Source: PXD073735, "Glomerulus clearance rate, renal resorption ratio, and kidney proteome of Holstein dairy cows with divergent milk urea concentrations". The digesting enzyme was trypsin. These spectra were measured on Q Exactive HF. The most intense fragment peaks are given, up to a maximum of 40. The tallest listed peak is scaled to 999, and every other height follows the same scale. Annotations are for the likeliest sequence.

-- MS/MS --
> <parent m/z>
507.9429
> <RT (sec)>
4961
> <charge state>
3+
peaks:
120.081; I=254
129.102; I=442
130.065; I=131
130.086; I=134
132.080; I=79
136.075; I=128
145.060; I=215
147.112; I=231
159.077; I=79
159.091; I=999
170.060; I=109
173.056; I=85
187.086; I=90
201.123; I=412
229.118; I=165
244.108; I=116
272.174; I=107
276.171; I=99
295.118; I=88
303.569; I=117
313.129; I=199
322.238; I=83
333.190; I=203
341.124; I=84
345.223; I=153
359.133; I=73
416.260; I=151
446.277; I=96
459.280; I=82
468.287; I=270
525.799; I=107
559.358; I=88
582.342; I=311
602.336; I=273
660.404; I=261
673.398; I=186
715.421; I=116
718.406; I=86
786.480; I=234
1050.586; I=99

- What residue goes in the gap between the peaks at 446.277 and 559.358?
  Measured gap 113.081 versus residue mass 113.084: a match to leucine or isoleucine (L/I).

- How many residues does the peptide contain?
  The peptide is 12 residues long.

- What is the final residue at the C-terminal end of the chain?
  Lysine, i.e. K.

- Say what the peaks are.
  120.081: imm(F), 129.102: y1-H2O+, 130.086: y1-NH3+, 145.060: a2+, 147.112: y1+, 159.091: imm(W), 173.056: b2+, 201.123: int. LD-CO, 229.118: int. LD, 244.108: int. GW, 276.171: int. FK, 333.190: y2+, 341.124: b3-H2O+, 359.133: b3+, 446.277: y3+, 459.280: y7-H2O++, 468.287: y7++, 525.799: y8++, 559.358: y4+, 582.342: y9++, 660.404: y5+, 1050.586: y8+

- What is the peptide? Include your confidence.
  #1 DGWLDFKTLLWK - secure, 99%
Likely also present: DAGTFDTVLWAIGR, charge 3, m/z 507.93; its peaks: 345.223: y3+, 416.260: y4+, 602.336: y5+, 715.421: y6+